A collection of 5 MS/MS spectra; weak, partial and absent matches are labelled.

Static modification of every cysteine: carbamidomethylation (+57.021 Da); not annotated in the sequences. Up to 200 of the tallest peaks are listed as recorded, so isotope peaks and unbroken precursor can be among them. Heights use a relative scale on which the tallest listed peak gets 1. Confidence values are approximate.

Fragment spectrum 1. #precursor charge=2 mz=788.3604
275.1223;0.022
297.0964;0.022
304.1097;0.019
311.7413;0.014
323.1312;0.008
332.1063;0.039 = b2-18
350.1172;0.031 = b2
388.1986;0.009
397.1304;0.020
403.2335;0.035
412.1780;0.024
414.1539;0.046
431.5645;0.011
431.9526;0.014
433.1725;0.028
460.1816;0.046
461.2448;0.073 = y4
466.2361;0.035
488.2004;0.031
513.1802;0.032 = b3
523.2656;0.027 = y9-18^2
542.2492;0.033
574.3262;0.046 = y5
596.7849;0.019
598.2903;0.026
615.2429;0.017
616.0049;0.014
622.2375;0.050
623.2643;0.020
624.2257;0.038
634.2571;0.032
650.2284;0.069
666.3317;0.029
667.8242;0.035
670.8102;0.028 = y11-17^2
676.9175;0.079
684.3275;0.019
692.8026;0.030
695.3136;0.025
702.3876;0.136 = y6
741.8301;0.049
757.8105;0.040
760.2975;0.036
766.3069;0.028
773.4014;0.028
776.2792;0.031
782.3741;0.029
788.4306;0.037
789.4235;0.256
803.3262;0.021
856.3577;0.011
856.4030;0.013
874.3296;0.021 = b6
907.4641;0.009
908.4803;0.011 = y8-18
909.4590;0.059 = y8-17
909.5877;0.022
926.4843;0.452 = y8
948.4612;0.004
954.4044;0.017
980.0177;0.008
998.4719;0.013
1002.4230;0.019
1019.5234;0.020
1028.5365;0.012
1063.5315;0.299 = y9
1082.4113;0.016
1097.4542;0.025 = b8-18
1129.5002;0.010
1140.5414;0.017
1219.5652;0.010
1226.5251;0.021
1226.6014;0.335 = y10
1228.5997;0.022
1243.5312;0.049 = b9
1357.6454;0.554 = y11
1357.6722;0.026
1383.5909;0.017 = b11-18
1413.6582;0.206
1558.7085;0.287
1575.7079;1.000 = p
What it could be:
1. W(+31.99)MYHHSQLQGTR [0.65]
2. WM(+31.99)YHHSQLQGTR [0.25]
The peaks do not settle the modification site.
Observed mass: 1574.706 Da

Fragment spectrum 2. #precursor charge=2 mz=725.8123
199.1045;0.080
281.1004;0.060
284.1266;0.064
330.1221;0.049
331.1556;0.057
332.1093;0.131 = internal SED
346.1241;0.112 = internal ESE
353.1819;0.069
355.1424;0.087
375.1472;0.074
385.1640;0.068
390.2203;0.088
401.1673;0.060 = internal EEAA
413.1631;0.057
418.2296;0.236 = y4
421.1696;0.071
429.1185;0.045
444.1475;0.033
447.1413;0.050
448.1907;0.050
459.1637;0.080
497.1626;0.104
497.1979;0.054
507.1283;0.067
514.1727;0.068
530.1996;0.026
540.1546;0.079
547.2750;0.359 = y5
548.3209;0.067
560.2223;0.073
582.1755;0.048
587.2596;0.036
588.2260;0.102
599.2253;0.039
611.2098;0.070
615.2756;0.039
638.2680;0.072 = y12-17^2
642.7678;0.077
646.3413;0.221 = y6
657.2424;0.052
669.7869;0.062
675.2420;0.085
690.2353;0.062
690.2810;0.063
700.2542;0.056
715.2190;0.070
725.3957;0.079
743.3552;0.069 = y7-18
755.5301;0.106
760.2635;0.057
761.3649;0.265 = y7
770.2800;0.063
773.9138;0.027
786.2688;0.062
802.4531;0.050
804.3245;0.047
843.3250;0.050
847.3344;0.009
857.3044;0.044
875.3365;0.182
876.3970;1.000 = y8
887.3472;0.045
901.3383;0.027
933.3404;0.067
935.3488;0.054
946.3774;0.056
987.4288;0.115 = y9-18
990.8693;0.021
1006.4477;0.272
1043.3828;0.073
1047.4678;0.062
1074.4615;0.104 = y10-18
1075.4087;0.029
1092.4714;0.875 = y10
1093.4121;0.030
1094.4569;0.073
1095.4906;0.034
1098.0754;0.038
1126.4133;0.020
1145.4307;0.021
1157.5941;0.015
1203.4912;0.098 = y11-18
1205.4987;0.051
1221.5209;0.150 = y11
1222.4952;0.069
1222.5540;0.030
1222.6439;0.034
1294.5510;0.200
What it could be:
1. ASAESEDDVEEAAK [0.99]
Modified residues: none; Formula: C57H91N15O29; Observed mass: 1449.610 Da

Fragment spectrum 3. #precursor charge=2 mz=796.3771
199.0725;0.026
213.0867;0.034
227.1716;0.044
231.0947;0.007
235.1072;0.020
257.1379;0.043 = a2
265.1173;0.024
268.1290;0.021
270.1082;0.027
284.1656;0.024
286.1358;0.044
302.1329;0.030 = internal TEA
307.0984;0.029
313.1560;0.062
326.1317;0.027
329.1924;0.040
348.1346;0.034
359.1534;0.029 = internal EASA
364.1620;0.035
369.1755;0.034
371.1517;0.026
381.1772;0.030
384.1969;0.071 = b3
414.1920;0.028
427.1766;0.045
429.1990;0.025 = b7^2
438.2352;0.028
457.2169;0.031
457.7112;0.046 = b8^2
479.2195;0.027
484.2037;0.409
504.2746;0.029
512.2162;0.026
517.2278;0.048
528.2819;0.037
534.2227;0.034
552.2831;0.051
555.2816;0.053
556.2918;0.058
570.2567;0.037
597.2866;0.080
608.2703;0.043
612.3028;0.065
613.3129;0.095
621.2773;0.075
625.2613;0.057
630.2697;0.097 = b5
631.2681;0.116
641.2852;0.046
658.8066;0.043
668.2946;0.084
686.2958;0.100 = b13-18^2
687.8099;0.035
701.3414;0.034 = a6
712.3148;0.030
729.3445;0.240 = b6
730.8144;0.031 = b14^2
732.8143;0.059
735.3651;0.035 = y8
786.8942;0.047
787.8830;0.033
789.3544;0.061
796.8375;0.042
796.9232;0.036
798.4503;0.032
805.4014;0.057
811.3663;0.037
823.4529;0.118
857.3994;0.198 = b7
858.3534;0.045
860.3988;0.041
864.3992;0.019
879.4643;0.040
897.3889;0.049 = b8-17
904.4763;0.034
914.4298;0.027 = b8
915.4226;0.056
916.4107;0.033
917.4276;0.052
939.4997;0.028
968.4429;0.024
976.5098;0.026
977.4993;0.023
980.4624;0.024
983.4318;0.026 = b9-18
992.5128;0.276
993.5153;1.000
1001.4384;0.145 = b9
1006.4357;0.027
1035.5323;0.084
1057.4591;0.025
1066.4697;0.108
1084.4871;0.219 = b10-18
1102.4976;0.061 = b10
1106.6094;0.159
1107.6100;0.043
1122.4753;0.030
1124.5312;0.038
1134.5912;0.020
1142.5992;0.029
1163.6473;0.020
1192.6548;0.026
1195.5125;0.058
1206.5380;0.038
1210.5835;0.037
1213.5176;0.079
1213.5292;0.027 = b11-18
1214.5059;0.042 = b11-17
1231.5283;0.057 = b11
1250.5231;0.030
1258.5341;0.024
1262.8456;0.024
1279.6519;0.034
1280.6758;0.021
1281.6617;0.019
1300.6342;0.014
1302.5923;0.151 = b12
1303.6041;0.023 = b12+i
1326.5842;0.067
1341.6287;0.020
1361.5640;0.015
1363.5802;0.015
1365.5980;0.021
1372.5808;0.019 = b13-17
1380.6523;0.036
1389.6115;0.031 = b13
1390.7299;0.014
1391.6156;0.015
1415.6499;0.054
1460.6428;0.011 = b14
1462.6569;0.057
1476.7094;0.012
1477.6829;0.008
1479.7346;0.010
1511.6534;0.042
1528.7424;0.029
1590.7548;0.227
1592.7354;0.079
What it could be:
1. FHVMDVQGSTEASAI [0.99]
Modified residues: none; Formula: C68H106N18O24S; Observed mass: 1590.740 Da

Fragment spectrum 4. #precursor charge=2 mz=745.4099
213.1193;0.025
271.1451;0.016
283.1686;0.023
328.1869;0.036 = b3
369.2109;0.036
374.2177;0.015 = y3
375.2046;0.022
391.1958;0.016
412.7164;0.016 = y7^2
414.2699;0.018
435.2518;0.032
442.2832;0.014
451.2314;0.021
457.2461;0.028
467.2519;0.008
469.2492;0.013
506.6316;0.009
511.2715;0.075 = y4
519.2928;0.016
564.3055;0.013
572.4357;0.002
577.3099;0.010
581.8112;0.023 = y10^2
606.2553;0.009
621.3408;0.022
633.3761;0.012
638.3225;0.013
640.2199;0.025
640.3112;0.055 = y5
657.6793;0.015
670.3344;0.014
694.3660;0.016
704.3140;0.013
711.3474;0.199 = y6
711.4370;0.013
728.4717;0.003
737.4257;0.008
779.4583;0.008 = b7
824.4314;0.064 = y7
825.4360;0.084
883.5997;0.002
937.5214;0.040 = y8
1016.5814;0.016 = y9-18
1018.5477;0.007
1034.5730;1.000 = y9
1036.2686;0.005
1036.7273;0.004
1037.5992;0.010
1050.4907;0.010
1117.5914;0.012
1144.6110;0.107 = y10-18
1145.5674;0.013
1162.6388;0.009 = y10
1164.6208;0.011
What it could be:
1. DVLQPLIAEHQAR [0.99]
Modified residues: none; Formula: C65H108N20O20; Observed mass: 1488.805 Da

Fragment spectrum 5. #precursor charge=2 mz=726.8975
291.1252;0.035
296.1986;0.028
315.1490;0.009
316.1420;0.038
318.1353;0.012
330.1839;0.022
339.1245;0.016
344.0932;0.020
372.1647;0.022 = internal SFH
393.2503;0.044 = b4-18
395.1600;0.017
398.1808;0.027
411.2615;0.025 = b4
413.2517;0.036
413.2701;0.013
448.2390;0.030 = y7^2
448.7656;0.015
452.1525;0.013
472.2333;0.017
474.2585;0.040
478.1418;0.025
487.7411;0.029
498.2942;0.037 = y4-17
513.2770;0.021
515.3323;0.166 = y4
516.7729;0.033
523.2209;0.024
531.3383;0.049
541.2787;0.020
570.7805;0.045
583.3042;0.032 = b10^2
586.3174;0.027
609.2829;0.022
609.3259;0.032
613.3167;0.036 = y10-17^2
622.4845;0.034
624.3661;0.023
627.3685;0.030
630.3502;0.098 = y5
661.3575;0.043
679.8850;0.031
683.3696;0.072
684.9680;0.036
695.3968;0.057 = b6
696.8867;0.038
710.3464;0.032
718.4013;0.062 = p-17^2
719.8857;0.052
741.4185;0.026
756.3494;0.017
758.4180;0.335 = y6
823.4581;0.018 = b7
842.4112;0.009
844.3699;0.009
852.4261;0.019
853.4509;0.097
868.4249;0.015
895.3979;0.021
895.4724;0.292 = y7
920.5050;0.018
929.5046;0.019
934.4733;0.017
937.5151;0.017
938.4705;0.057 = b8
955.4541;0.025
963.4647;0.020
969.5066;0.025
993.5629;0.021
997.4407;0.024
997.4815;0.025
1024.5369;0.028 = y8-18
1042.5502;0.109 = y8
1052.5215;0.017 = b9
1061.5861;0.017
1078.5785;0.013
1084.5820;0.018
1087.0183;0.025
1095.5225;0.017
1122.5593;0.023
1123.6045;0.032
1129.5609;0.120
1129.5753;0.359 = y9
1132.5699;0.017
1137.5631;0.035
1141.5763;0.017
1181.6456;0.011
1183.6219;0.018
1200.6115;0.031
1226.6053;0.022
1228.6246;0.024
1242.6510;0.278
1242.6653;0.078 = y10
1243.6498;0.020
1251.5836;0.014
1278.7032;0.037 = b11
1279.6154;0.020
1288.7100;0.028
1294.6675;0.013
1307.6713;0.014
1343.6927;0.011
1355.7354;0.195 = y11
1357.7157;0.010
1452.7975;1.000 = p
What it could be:
1. PLLSFHQDNILR [0.99]
Modified residues: none; Formula: C66H105N19O18; Observed mass: 1451.780 Da

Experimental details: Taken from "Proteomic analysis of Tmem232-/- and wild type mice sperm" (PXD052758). Biological source: Mus musculus. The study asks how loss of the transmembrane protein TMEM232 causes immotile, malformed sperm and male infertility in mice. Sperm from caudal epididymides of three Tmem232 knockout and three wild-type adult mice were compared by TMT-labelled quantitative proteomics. The protein sample was treated with trypsin for digestion. Which instrument? timsTOF Pro. Fragment peaks have been charge-reduced to 1+ wherever their charge could be determined.